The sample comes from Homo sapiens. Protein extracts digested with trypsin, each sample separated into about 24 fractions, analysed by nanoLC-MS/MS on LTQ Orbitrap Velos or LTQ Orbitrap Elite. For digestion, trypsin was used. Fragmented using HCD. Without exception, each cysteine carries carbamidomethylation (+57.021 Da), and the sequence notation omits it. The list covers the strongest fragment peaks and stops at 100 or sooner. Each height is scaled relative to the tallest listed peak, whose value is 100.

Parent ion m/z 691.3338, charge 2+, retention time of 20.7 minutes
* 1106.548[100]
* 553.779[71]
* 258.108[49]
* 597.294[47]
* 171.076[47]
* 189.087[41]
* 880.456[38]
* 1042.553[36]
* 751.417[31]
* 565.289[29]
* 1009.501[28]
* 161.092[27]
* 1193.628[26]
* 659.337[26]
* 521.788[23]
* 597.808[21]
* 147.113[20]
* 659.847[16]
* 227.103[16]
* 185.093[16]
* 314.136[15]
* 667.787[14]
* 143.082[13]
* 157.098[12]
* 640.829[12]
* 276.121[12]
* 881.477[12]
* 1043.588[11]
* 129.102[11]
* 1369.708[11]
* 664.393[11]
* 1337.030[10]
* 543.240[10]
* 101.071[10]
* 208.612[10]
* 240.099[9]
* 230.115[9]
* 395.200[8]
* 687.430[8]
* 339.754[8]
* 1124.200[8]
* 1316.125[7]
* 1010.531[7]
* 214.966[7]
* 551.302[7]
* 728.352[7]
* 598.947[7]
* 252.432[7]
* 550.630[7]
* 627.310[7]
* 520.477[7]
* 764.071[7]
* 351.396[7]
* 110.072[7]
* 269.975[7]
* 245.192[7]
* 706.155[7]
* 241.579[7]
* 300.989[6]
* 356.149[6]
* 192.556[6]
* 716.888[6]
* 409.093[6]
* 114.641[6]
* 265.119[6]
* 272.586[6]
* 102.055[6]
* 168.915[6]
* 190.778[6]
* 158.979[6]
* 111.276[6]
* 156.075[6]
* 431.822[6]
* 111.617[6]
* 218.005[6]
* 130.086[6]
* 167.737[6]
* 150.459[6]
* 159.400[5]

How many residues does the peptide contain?
It has 12 residues.

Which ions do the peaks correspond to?
* 102.06 = E immonium
* 129.10 = y1-18
* 130.09 = y1-17
* 147.11 = y1
* 157.10 = int. SP-28
* 161.09 = a2
* 171.08 = b2-18
* 185.09 = int. SP
* 189.09 = b2
* 227.10 = int. PE
* 258.11 = b3-18
* 276.12 = b3
* 314.14 = int. SPE
* 356.15 = int. PEE
* 395.20 = y3
* 551.30 = y4
* 553.78 = y9^2
* 597.29 = y10^2
* 659.34 = prec-64^2
* 664.39 = y5
* 751.42 = y6
* 880.46 = y7
* 1009.50 = y8
* 1042.55 = y9-64
* 1106.55 = y9

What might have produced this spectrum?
{"TSSPEESIRM[Oxidation]TK": "99%"}

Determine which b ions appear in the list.
b2 and b3.